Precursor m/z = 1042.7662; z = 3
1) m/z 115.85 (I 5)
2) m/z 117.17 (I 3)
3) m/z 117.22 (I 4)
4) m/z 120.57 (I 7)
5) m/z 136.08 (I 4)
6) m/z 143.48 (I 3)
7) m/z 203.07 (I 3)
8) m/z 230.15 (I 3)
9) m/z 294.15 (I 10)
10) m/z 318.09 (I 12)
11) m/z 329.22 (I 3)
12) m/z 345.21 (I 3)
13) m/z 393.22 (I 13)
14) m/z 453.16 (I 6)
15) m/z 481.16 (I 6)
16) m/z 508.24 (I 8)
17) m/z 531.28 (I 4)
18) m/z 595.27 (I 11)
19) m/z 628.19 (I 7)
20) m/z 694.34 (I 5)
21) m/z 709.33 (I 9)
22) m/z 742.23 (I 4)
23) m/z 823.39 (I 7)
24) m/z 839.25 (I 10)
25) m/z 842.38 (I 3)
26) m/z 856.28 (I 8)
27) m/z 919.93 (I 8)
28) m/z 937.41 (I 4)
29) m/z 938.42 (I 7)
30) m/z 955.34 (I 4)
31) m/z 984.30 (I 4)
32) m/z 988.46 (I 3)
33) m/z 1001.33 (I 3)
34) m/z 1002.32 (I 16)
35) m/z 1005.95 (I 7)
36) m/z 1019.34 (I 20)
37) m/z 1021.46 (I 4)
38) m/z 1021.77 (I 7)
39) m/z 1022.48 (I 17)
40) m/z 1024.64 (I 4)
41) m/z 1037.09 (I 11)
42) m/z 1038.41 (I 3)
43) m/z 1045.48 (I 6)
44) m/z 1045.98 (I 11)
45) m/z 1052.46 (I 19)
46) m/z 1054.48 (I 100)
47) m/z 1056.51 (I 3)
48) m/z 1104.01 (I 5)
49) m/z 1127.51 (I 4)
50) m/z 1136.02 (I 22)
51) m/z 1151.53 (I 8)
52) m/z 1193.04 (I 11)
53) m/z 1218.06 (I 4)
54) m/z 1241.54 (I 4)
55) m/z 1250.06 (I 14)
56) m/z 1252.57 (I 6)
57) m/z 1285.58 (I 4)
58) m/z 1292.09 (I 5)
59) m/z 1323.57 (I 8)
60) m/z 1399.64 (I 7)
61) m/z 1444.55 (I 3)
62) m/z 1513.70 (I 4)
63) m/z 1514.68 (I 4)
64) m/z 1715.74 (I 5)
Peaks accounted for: 294.15 (y2), 393.22 (y3), 508.24 (y4), 595.27 (y5), 694.34 (y6), 823.39 (y7), 938.42 (y8), 1052.46 (y9), 1151.53 (y10), 1252.57 (y11), 1399.64 (y12), 919.93 (y16^2+), 1005.95 (y18^2+), 1054.48 (y19^2+), 1136.02 (y20^2+), 1193.04 (y21^2+), 1250.06 (y22^2+), 1323.57 (y23^2+), 203.07 (b2), 318.09 (b3), 481.16 (b4), 628.19 (b5), 742.23 (b6), 856.28 (b7), 1019.34 (b8), 1444.55 (b12), 230.15 (y2-CH4SO), 329.22 (y3-CH4SO), 531.28 (y5-CH4SO), 988.46 (y9-CH4SO), 1022.48 (y19-CH4SO^2+), 1045.48 (y19-H2O^2+), 1045.98 (y19-NH3^2+), 1104.01 (y20-CH4SO^2+), 1218.06 (y22-CH4SO^2+), 1241.54 (y22-NH3^2+), 839.25 (b7-NH3), 955.34 (b8-CH4SO), 1001.33 (b8-H2O), 1002.32 (b8-NH3), 453.16 (a4), 1037.09 (prec-NH3^3+), 136.08 (imm(Y))
Interpretation: SDDYM[+15.9949]NNYPGDRPADFTVNDEVSDVM[+15.9949]K [99%]
Modifications: oxidation on M5 and oxidation on M26
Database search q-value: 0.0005
Protein match: Condensin complex subunit dpy-26 (dpy-26, G5EGE9)
Observed mass: 3125.277 Da

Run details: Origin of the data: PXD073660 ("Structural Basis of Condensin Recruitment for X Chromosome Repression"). Origin (species): Caenorhabditis elegans. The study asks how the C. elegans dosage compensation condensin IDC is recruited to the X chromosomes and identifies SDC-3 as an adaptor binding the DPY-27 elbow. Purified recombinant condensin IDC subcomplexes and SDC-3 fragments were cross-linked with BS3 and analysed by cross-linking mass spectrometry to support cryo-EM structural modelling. Recorded for this sample: treatment: BS3 cross-linking; dose: 0.5 mM BS3; extract: in-gel trypsin digest of cross-linked bands. The enzyme used for digestion was trypsin. The measurements were made on Orbitrap Ascend.